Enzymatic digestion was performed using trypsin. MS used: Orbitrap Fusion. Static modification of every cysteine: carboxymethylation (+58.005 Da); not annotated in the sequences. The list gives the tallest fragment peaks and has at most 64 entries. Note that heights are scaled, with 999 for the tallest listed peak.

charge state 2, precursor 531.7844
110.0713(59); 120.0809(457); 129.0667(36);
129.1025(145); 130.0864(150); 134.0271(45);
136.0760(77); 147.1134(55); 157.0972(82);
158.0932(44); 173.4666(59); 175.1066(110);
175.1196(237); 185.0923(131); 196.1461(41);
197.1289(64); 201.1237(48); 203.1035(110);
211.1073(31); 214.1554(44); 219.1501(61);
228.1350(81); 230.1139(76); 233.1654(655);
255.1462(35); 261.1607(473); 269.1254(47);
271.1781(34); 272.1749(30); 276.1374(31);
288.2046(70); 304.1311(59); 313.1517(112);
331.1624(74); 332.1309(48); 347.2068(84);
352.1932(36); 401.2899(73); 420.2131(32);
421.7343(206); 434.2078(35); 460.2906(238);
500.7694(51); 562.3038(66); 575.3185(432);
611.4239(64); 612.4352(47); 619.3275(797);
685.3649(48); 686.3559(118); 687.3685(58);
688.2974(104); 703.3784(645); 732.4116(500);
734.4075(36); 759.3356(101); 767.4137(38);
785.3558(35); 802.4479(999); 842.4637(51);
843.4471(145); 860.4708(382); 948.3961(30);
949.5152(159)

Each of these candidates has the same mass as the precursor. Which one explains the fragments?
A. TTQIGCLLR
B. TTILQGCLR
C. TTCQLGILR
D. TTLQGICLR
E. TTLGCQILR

A (TTQIGCLLR). b and y ions matched to peaks: 9 for A, 4 for B, 5 for C, 6 for D and 5 for E.

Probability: 0.99
Fragment ions:
m/z 175.1196: y1 +R
m/z 288.2046: y2 +L
m/z 401.2899: y3 +L
m/z 562.3038: y4 +C
m/z 619.3275: y5 +G
m/z 732.4116: y6 +I
m/z 860.4708: y7 +Q
m/z 203.1035: b2 +TT
m/z 331.1624: b3 +Q
m/z 158.0932: y1-NH3
m/z 271.1781: y2-NH3
m/z 843.4471: y7-NH3
m/z 185.0923: b2-H2O
m/z 313.1517: b3-H2O
m/z 175.1066: a2
m/z 332.1309: int(IGC)